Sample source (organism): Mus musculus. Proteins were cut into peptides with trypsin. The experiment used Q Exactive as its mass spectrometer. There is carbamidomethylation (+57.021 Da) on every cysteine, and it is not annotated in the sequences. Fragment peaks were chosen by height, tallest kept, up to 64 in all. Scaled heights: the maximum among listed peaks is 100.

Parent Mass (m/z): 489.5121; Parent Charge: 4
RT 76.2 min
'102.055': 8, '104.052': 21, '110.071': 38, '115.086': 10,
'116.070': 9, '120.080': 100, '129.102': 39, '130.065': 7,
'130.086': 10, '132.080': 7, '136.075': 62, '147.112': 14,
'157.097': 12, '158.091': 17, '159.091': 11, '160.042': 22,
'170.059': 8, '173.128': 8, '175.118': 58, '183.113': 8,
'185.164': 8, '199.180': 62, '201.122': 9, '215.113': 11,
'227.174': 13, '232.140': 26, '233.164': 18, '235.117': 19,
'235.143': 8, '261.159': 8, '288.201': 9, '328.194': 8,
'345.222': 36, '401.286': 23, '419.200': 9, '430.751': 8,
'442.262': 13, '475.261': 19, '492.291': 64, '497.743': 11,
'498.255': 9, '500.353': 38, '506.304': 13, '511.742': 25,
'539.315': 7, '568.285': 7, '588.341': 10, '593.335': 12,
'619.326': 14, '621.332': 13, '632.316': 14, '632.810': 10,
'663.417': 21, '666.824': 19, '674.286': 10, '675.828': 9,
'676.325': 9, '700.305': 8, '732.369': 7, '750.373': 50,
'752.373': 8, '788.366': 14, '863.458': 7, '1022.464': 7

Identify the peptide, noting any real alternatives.
WRGEGTTPHLQSIFLGR
Estimated probability: 0.99

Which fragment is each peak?
y1+ at 175.118, y2+ at 232.140, y3+ at 345.222, y4+ at 492.291, b7+ at 788.366, b9++ at 511.742, b10++ at 568.285, b11++ at 632.316, b12++ at 675.828, b13++ at 732.369, y1-NH3+ at 158.091, y2-NH3+ at 215.113, y3-NH3+ at 328.194, y4-NH3+ at 475.261, b12-H2O++ at 666.824, internal SI-CO at 173.128, internal SI-H2O at 183.113, internal SI at 201.122, internal IF-CO at 233.164, internal PH at 235.117, internal IF at 261.159, internal LQSI at 442.262, E immonium at 102.055, H immonium at 110.071, F immonium at 120.080, W immonium at 159.091, b12++ isotope at 676.325
Probably mixed in: LIEDFLAR, charge 2, m/z 488.78; its peaks: b2+ at 227.174, y4+ at 506.304, y5+ at 621.332, y6+ at 750.373, y7+ at 863.458